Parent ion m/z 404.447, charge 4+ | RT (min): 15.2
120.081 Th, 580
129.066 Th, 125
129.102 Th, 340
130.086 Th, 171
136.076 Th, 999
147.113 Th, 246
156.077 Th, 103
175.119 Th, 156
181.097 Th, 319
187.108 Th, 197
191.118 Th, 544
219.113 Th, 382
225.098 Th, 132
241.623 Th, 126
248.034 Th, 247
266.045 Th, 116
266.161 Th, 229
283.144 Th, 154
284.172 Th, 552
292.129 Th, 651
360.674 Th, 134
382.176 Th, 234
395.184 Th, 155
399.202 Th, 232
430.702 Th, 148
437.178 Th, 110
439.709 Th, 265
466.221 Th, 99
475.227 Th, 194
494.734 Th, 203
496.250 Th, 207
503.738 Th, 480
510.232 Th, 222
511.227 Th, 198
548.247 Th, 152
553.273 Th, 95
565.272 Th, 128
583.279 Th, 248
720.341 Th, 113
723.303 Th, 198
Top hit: AFYQVGAASHSPDHK - secure
Elemental formula: C72H103N21O22
Theoretical neutral mass: 1613.7587 Da
Cleavages seen: 12 of 14
Protein: Protease II PtrB (ptrB, A0A0H3C724)
Location: 169-183
Protein's organism: Caulobacter vibrioides
Order not shown by the fragments: A1-F2, A8-S9
Peak identities: imm(Y) at 136.076; internal YQ at 292.129; imm(F) at 120.081; y2 at 284.172; a2 at 191.118; y10(2+) at 503.738; b2 at 219.113; y1-18 at 129.102; y8(2+) at 439.709; y5 at 583.279; y1 at 147.113; b3 at 382.176; y3 at 399.202; y2-18 at 266.161; b4 at 510.232; y4 at 496.250; y10-18(2+) at 494.734; y9(2+) at 475.227; y1-17 at 130.086; y7-18(2+) at 395.184; y8-18(2+) at 430.702; y6(2+) at 360.674; internal SH at 225.098; y5-18 at 565.272; internal GA at 129.066; y6 at 720.341; internal HSPD at 437.178; y13(3+) at 466.221; y11(2+) at 553.273

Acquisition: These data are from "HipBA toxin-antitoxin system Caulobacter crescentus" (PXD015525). The material is from Caulobacter vibrioides NA1000. Recorded for this sample: strain: NA1000; material: cells; genotype: wild type; time: exponential phase; medium: PYE; extract: SCX fraction, IMAC phosphopeptide enrichment. The digest was prepared with trypsin. Tandem mass spectra were obtained on Q Exactive by means of HCD fragmentation.